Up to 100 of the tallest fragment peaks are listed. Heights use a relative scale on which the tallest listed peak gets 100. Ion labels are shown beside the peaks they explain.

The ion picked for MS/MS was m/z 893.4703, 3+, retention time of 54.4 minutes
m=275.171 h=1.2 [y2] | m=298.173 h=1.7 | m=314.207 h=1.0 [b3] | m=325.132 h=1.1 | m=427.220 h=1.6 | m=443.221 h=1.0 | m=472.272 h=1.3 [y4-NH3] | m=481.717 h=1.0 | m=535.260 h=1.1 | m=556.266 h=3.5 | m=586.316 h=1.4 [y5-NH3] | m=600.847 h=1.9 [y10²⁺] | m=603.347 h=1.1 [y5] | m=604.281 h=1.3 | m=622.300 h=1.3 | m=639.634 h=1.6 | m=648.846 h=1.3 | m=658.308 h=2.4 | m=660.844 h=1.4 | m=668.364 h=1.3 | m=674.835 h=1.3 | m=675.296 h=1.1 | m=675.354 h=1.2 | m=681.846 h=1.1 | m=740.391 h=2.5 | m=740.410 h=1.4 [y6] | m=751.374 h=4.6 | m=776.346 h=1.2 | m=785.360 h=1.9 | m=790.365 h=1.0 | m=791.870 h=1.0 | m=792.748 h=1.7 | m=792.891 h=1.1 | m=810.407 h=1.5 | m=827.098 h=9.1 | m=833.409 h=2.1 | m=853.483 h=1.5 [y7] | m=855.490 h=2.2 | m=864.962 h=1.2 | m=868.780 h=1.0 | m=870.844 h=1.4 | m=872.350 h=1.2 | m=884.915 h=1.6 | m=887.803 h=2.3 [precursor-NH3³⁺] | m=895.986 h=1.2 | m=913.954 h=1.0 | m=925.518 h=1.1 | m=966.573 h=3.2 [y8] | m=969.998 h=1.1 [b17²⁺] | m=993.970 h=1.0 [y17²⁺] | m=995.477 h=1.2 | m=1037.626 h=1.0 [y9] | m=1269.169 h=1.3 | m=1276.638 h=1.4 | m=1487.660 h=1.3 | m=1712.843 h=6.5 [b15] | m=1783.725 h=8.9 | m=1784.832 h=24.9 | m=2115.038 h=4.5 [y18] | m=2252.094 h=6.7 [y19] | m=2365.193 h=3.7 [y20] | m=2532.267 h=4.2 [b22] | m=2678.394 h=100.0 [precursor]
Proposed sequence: SILLHKEDNNQADYAIIHNTLQK
Assignment confidence: firm
PTMs: none | Molecular formula: C117H188N34O38 | Monoisotopic mass: 2677.3824 Da | Precursor mass error: +2.5 ppm | Cleavages seen: 12 of 22 | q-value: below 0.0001 | From protein: DNA-directed RNA polymerase subunit beta (rpoB, A5FIJ3) | Taxon: Flavobacterium johnsoniae | Residues the ladder does not order: S1-L3, E7-D13, N19-L21
Probably mixed in: SPIEESFYDNAANLSK, charge 2, m/z 892.92; its peaks: b3 298.173, b4 427.220, b7 790.365, y9 995.477, y13 1487.660

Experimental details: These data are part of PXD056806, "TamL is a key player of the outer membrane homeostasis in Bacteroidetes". Origin (species): Flavobacterium johnsoniae. Sample details: medium: CYE medium. The proteins were cleaved with trypsin. Source instrument: timsTOF Pro.